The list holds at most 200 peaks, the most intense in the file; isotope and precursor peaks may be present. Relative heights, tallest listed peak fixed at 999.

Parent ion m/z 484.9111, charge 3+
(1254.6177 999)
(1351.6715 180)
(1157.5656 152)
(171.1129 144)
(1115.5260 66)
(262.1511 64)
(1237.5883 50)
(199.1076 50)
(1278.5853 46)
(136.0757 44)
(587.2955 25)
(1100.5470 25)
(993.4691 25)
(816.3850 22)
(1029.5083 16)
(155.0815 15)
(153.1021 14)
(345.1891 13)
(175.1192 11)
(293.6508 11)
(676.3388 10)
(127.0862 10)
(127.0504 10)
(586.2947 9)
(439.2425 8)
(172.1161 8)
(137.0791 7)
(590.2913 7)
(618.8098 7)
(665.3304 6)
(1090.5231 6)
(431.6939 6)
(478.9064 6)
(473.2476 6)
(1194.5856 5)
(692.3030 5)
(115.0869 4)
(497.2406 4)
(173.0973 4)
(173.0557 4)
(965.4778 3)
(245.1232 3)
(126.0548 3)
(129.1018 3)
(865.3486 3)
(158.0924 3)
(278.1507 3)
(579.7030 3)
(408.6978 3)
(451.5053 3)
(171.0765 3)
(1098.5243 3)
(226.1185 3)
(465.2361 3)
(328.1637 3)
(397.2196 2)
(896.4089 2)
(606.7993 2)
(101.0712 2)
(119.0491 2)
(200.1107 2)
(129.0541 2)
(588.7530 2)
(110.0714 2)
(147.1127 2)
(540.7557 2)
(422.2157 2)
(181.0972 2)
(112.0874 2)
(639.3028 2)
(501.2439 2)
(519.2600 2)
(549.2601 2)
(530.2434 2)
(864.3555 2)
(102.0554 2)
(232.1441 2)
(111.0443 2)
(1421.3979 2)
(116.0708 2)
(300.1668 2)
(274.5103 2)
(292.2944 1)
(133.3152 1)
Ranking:
  TPPGAGRPEAQESR 99%
PTMs: none
Formula: C59H97N21O22
Monoisotopic mass: 1451.7117 Da
Explained intensity: 82%
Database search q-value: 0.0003
From protein: Vinculin (NEMVEDRAFT_v1g245872, A7SKI3)
Position in protein: 214-227
Observed mass: 1451.711 Da
Fragment assignments: imm Q = 101.0712 | imm E = 102.0554 | imm R-NH3 = 112.0874 | int. PG-CO = 127.0862 | int. PG = 155.0815 | y1-NH3 = 158.0924 | a2 = 171.1129 | a2+i = 172.1161 | y1 = 175.1192 | b2-H2O = 181.0972 | b2 = 199.1076 | b2+i = 200.1107 | int. PGA = 226.1185 | y2-NH3 = 245.1232 | y2 = 262.1511 | b3-H2O = 278.1507 | y7²⁺ = 408.6978 | int. PGAGR = 439.2425 | parent-H2O³⁺ = 478.9064 | y4-H2O = 501.2439 | y5 = 590.2913 | y12-H2O²⁺ = 618.8098 | y13²⁺ = 676.3388 | y7 = 816.3850 | y9 = 1029.5083 | y10 = 1100.5470 | y11 = 1157.5656 | y12-NH3 = 1237.5883 | y12 = 1254.6177 | y13 = 1351.6715

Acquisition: The sample was obtained from Nematostella vectensis. For digestion, trypsin was used. The instrument in this experiment was Q Exactive. The peak lists were processed by MaxQuant, which moves fragments of known charge to their 1+ m/z.